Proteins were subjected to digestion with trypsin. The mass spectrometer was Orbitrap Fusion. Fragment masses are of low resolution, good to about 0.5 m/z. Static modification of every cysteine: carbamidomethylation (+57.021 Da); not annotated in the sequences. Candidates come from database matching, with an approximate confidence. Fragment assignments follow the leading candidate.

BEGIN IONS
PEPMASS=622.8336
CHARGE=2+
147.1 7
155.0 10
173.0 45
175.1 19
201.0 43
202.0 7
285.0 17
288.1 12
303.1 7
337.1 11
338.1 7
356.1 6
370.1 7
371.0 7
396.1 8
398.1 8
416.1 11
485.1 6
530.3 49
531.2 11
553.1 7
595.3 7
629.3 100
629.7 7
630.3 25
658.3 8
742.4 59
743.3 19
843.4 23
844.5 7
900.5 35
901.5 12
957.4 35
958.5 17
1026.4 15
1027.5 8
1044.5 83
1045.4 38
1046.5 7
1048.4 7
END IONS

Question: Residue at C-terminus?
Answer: Arginine, R.

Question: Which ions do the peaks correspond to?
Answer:
175.1 y1+ +R
416.1 y3+ +QL
530.3 y4+ +N
629.3 y5+ +V
742.4 y6+ +I
843.4 y7+ +T
900.5 y8+ +G
957.4 y9+ +G
1044.5 y10+ +S
201.0 b2+ +AE
398.1 y3-H2O+
1026.4 y10-H2O+
485.1 b6-H2O+
173.0 a2+
288.1 y2+ or b3+
531.2 y4+ M+1
743.3 y6+ M+1
844.5 y7+ M+1
901.5 y8+ M+1
958.5 y9+ M+1
1045.4 y10+ M+1

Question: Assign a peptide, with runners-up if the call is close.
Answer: AESGGTIVNQLR 99%

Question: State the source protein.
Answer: Valine--tRNA ligase (valS, Q10YZ0), residues 125 to 136.

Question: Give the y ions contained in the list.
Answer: y1, y3, y4, y5, y6, y7, y8, y9 and y10.

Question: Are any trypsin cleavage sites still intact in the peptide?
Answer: There are none.